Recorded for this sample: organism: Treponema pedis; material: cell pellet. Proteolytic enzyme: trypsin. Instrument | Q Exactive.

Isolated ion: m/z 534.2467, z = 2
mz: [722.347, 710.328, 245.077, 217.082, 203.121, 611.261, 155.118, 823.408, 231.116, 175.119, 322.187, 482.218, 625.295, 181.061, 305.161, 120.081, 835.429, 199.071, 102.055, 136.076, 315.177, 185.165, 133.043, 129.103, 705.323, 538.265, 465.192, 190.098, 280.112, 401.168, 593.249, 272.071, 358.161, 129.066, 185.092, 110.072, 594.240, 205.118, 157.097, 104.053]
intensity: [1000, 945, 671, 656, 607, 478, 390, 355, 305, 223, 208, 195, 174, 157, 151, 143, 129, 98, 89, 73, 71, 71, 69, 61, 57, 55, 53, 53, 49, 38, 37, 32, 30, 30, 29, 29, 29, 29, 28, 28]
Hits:
* DEIVEC[+57.0215]FR (99%)
Mods: carbamidomethylation on C6
Elemental formula: C45H70N12O16S
Calculated mass: 1066.4753 Da
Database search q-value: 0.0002
Protein: Transcription elongation factor GreA (greA, S5ZYJ4)
Observed mass: 1066.479 Da
Residues whose order the peaks leave open: D1-E2
Peak annotations:
Imm-E	102.055
Imm-F	120.081
Imm-C(cam)	133.043
y1	175.119
a2	217.082
b2	245.077
y2-NH3	305.161
y2	322.187
b3	358.161
y3-NH3	465.192
y3	482.218
y4-H2O	593.249
y4-NH3	594.240
y4	611.261
y5	710.328
y6	823.408
Likely also present: VMLPSSEFR, charge 2, m/z 533.27; its peaks: b2 231.116, y4 538.265, y5 625.295, y6 722.347, y7 835.429